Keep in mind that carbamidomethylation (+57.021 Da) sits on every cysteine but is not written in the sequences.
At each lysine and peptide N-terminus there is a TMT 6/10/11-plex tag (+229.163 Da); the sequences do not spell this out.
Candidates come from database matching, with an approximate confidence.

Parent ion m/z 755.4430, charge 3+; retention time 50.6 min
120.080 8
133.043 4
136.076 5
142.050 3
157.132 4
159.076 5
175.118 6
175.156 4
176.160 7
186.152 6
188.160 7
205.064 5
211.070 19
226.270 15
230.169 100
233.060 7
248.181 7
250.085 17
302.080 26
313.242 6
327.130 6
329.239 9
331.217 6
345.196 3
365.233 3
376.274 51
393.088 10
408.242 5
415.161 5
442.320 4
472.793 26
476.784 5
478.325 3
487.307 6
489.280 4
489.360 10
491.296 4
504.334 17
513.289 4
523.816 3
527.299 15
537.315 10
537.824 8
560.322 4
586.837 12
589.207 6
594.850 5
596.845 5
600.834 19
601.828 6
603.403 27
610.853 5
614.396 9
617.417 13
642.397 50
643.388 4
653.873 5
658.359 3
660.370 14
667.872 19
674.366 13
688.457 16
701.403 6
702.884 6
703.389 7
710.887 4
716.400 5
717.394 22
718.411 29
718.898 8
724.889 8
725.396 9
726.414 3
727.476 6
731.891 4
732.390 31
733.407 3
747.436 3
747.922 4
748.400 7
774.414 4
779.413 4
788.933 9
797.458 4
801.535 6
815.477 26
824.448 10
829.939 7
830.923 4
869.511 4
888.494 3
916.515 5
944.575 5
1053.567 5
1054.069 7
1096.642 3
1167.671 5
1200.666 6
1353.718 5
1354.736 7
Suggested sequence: EKLDEFNELAIQK - 0.99
Cleavages seen: 9 of 12; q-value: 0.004; Taxon: Homo sapiens; Order not fixed by the main ion series: E1-D4
Matched peaks:
ion	m/z
immonium F	120.080
whole tag	230.169
a1	331.217
y1	376.274
b4(2+)	472.793
y2-NH3	487.307
y2	504.334
b5(2+)	537.315
b6(2+)	610.853
y3	617.417
b7(2+)	667.872
y4	688.457
b8(2+)	732.390
b9(2+)	788.933
y5	801.535
b10(2+)	824.448
b4	944.575

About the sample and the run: Species: Homo sapiens. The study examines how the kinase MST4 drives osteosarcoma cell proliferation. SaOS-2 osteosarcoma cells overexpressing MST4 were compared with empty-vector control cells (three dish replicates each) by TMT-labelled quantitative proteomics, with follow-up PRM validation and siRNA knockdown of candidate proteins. Recorded for this sample: strain: SaOS-2; material: osteosarcoma cells; tmt mix: MST4 overexpression and empty vector control, three replicates each. Peptides were generated by digestion with trypsin. Instrument: Orbitrap Fusion, HCD.